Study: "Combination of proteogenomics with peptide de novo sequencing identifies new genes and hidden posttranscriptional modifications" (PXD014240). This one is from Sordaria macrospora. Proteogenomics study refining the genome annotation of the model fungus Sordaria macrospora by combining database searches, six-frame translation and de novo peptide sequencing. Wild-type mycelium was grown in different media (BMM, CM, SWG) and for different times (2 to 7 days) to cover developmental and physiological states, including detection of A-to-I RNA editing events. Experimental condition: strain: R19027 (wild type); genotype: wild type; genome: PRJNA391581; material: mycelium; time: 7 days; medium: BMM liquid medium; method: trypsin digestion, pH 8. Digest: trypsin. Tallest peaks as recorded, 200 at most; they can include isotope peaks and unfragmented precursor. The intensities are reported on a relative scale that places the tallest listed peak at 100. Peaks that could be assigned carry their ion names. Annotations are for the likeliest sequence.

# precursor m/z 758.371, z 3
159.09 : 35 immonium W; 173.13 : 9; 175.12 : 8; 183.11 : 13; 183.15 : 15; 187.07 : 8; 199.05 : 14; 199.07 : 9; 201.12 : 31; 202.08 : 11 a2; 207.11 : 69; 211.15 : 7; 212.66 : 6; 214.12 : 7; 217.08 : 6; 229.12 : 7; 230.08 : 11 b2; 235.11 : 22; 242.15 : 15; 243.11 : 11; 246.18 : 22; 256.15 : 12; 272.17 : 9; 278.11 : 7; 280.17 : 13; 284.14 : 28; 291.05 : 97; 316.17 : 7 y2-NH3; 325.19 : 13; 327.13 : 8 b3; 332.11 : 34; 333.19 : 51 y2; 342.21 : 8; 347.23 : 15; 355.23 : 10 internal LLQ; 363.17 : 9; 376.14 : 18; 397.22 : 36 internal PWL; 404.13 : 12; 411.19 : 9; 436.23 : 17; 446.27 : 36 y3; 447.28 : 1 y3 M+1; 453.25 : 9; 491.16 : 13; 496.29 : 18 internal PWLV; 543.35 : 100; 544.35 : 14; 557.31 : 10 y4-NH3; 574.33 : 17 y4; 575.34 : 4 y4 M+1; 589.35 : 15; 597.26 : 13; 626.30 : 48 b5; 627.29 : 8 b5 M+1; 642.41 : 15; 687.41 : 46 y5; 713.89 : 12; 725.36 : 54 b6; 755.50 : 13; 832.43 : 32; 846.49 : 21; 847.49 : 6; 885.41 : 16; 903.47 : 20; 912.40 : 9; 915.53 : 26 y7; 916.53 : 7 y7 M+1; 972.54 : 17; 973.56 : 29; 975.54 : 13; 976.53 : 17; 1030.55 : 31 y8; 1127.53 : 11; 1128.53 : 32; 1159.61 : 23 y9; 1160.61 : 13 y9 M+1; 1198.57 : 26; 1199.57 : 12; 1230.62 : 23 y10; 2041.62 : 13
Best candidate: NDPWLVC(cam)SAAEDN(deam)LLQIWK, 0.95
Modified residues: carbamidomethylation on C7 and deamidation on N13
Calculated mass: 2272.0834 Da
Explained intensity: 34%
Taxon: Sordaria macrospora
Observed mass: 2272.091 Da